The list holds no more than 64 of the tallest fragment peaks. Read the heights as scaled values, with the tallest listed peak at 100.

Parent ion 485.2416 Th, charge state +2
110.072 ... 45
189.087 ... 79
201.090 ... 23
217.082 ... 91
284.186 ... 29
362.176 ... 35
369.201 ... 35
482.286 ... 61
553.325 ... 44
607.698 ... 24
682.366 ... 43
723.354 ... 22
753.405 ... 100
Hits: {"SEAEALGHR": "99%"}
Mods: none; Formula: C39H64N14O15; Error: +1.1 ppm; Residues whose order the peaks leave open: S1-E2, G7-R9
Assignments:
753.41	y(7)
217.08	b(2)
189.09	a(2)
482.29	y(4)
110.07	Imm-H
553.33	y(5)
682.37	y(6)
369.20	y(3)
201.09	internal EA

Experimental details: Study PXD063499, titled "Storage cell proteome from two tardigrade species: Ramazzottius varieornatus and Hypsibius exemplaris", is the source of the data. The study covers Ramazzottius varieornatus and Hypsibius exemplaris. Conditions of this sample: material: storage cells; treatment: starved 48 h. Protease: trypsin. MS2 spectra: HCD, acquired on Orbitrap Exploris 480.